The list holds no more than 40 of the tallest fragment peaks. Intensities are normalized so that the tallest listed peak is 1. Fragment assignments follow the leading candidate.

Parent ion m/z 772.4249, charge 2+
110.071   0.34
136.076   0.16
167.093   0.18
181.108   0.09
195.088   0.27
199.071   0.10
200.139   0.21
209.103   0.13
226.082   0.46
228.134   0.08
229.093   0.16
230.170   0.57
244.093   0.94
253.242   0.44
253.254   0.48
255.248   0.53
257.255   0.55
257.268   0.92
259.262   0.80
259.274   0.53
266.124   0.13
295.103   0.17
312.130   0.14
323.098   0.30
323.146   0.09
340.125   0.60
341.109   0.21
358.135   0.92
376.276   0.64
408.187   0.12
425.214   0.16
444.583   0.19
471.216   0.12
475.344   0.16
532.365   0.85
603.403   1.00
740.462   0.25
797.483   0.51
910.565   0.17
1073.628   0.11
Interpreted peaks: 110.071 [immonium H], 136.076 [immonium Y], 167.093 [GH-CO internal], 181.108 [HA-CO internal], 195.088 [GH internal], 200.139 [NI-CO internal], 209.103 [HA internal], 226.082 [b2-H2O], 228.134 [NI internal], 229.093 [NN internal], 230.170 [cleaved tag], 244.093 [b2], 266.124 [GHA internal], 323.146 [GHAG internal], 340.125 [b3-H2O], 341.109 [b3-NH3], 358.135 [b3], 376.276 [y1], 471.216 [b4], 475.344 [y2], 532.365 [y3], 603.403 [y4], 740.462 [y5], 797.483 [y6], 910.565 [y7], 1073.628 [y8]
Best hit: ENNIYLGHAGVK(+229.16) 99%
Mods: a TMT 6/10/11-plex tag on K12 | Monoisotopic mass: 1542.8357 Da | Precursor mass error: -0.3 ppm | Matched intensity: 63% | Bonds covered: 10 of 11 | Precursor neutral mass: 1542.835 Da | Stretches of unproven order: E1-N2

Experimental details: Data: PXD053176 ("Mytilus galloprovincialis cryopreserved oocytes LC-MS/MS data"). Sample from Mytilus galloprovincialis. Experimental condition: material: oocytes; multiplexed conditions: seawater control, DMSO 1.5 M, ethylene glycol 1.5 M, each cryoprotectant with flash freezing or monitored slow freezing; fraction: 3. enzyme=trypsin. Data were collected on LTQ Orbitrap Elite.